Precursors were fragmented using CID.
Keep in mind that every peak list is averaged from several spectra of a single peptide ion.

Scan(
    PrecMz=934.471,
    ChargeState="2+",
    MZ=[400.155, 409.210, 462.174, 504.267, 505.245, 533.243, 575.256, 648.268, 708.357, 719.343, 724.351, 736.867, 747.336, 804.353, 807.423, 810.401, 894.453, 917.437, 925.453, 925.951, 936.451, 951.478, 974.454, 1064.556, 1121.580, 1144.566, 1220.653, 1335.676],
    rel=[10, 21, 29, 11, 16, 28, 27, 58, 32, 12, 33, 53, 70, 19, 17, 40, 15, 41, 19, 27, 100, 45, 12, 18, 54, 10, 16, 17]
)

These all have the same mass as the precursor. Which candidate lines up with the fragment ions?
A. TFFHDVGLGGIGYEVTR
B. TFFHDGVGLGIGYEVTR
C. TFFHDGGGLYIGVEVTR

Selected: A, TFFHDVGLGGIGYEVTR.

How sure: 99%
Assigned peaks: 400.155 internal-FHD, 504.267 y4, 505.245 a4, 533.243 b4, 648.268 b5, 719.343 a6, 724.351 y6, 736.867 y14 2+, 747.336 b6, 804.353 b7, 810.401 y15 2+, 894.453 y8, 917.437 b8, 925.453 parent-H2O 2+, 925.951 parent-NH3 2+, 951.478 y9, 974.454 b9, 1064.556 y10, 1121.580 y11, 1144.566 b11, 1220.653 y12, 1335.676 y13